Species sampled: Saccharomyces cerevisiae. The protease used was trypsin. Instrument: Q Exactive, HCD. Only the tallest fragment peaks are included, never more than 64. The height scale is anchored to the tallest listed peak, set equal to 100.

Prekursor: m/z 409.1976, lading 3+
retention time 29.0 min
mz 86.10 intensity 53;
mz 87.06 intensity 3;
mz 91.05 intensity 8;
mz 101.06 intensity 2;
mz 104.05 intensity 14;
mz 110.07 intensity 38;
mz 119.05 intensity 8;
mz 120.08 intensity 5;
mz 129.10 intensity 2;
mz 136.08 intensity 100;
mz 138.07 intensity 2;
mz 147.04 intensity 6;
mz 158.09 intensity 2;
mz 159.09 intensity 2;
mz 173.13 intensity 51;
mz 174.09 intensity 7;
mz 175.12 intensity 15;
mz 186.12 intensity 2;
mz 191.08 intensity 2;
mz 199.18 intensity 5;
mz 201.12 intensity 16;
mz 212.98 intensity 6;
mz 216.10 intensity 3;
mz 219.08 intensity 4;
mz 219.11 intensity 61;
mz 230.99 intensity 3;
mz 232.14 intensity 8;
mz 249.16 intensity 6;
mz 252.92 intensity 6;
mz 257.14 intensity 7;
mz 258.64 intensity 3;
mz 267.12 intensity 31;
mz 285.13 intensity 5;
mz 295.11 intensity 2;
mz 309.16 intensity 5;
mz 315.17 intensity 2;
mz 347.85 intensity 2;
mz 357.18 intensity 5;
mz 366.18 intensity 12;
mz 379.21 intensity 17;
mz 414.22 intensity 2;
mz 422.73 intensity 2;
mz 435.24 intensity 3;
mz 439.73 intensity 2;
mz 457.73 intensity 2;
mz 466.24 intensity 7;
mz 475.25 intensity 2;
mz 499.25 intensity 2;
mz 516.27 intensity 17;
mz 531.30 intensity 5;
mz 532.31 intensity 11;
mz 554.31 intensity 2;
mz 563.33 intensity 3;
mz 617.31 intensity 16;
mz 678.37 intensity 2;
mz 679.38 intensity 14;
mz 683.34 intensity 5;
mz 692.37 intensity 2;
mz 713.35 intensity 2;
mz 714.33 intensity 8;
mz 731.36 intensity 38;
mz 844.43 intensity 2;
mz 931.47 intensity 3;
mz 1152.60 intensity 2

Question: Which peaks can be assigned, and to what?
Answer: 86.10 [imm(L/I)], 87.06 [imm(N)], 104.05 [imm(M)], 110.07 [imm(H)], 120.08 [imm(F)], 136.08 [imm(Y)], 158.09 [y1-17], 173.13 [int. SI-28], 175.12 [y1], 191.08 [int. MS-28], 201.12 [int. SI], 216.10 [int. NT], 219.08 [int. MS], 232.14 [y2], 257.14 [int. HF-28], 258.64 [y4^2], 267.12 [a2], 285.13 [int. HF], 295.11 [b2], 309.16 [y5^2], 315.17 [int. SIN], 357.18 [y6-18^2], 366.18 [y6^2], 379.21 [y3], 414.22 [y7-17^2], 422.73 [y7^2], 457.73 [y8-17^2], 466.24 [y8^2], 499.25 [y4-17], 516.27 [y4], 617.31 [y5], 713.35 [y6-18], 714.33 [y6-17], 731.36 [y6], 931.47 [y8]

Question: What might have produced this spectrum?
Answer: YMSINTHFGR (0.99)

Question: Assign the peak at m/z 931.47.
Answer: That peak, m/z 931.47, is y8: the last 8 residues (SINTHFGR), charge 1+.

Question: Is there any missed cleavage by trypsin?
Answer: It has none.

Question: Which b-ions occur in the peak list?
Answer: b2.